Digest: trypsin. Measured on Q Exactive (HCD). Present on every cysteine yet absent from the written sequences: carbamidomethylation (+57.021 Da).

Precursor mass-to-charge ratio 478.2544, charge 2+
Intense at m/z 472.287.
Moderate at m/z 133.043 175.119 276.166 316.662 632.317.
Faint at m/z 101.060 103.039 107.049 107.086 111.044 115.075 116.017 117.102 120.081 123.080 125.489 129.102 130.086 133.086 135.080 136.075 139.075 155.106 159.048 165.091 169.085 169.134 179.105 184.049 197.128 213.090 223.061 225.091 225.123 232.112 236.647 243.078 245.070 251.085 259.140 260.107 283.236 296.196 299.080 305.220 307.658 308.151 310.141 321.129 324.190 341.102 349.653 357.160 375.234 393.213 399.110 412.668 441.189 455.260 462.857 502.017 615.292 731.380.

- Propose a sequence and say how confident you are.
  [-17.0265]-QLVCPVTR - 99%

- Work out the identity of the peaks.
  - 133.043: imm(C(cam))
- 175.119: y1
- 197.128: a2
- 225.123: b2
- 232.112: internal-VC-CO
- 236.647: y4++
- 259.140: y2-NH3
- 260.107: internal-VC
- 276.166: y2
- 296.196: a3
- 307.658: y5-H2O++
- 308.151: y5-NH3++
- 316.662: y5++
- 324.190: b3
- 357.160: internal-VCP
- 375.234: y3
- 455.260: y4-NH3
- 472.287: y4
- 615.292: y5-NH3
- 632.317: y5
- 731.380: y6